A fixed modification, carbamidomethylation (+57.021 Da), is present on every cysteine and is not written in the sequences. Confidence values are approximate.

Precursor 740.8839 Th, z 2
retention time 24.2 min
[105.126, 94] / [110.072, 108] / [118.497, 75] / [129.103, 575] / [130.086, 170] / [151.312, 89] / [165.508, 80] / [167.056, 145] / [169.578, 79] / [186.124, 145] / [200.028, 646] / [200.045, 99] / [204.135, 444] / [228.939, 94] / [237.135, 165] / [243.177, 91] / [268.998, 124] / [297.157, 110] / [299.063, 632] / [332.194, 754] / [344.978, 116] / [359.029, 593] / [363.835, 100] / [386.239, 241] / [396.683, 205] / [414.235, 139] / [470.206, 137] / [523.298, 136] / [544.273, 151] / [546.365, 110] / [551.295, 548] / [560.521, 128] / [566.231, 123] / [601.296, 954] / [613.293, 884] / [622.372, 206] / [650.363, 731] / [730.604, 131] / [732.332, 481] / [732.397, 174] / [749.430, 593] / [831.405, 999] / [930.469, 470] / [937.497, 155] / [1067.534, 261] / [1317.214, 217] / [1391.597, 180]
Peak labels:
- 204.135: y2 +GK
- 332.194: y4 +GA
- 544.273: y6 +PN(+0.98)
- 601.296: y7 +G
- 732.332: y8 +M
- 831.405: y9 +V
- 930.469: y10 +V
- 1067.534: y11 +H
- 186.124: b2 +KG
- 414.235: b4 +EV
- 551.295: b5 +H
- 650.363: b6 +V
- 749.430: b7 +V
- 937.497: b9 +MG
- 129.103: y1-H2O
- 130.086: y1-NH3
- 297.157: b3-H2O
- 386.239: a4
- 523.298: a5
- 622.372: a6
- 237.135: internal VH
- 110.072: immonium H
Best hit: KGEVHVVMGPN(+0.98)GAGK
Certainty: 0.98
Mods: deamidation on N11 | Theoretical neutral mass: 1479.7504 Da | Precursor mass error: +1.9 ppm | Intensity explained: 61% | Bonds covered: 9 of 14 | Order not shown by the fragments: K1-G2, E3-V4, P10-N11, G12-A13, G14-K15

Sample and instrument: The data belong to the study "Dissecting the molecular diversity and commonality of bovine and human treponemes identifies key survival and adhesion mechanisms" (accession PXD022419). The sample: organism: Treponema phagedenis; material: cell pellet. Protein cleavage by trypsin. Mass spectrometer used: Q Exactive.